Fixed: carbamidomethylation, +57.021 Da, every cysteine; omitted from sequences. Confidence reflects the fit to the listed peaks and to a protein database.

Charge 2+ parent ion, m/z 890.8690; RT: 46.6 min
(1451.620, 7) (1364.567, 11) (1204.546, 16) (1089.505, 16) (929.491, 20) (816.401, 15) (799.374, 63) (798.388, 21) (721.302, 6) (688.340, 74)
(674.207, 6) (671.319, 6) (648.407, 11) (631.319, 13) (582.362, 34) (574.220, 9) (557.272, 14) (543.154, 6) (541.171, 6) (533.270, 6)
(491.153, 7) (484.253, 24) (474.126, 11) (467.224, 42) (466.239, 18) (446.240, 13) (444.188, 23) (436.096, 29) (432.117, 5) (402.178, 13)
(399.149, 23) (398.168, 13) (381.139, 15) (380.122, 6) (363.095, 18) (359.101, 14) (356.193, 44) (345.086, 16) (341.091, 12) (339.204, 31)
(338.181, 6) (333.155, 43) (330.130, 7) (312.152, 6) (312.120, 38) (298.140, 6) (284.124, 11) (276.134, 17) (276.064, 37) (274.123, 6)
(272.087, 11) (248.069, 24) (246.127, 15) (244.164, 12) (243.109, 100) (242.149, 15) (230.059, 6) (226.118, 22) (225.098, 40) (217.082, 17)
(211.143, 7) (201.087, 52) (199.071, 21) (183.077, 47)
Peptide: EAESCDCLQGFQLSH (confident, 99%)
Modified residues: only the fixed ones; Precursor error: +2.4 ppm; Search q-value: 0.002; Specificity: one end was not made by the enzyme; Order not fixed by the main ion series: E1-A2, S14-H15
Peaks accounted for: b2-H2O at 183.077, internal-ES-H2O at 199.071, b2 at 201.087, internal-ES at 217.082, y2-H2O at 225.098, internal-SC-H2O at 230.059, internal-LQ at 242.149, y2 at 243.109, internal-CL-CO at 246.127, internal-SC at 248.069, internal-CL at 274.123, internal-CD at 276.064, internal-FQ at 276.134, b3-H2O at 312.120, b3 at 330.130, internal-QGF at 333.155, y3-H2O at 338.181, internal-SCD-H2O at 345.086, y3 at 356.193, internal-SCD at 363.095, b4-H2O at 399.149, internal-CLQ at 402.178, internal-CDC at 436.096, internal-LQGF at 446.240, y4-H2O at 466.239, y4-NH3 at 467.224, y4 at 484.253, y5 at 631.319, y6-NH3 at 671.319, b6-H2O at 674.207, y6 at 688.340, y7-H2O at 798.388, y7-NH3 at 799.374, y7 at 816.401, y8 at 929.491, y9 at 1089.505, y10 at 1204.546, y11 at 1364.567, y12 at 1451.620

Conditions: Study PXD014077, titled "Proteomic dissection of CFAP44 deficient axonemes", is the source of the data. The sample was taken from Leishmania mexicana MHOM/GT/2001/U1103. Recorded for this sample: strain: MHOM/GT/2001/U1103 Cas9 T7; material: flagellar skeletons (axonemes) of promastigotes; genotype: parental (Cas9 T7); extract: detergent- and salt-insoluble flagellar skeleton fraction. Peptides were generated by digestion with trypsin. Spectra from Q Exactive, fragmentation method HCD.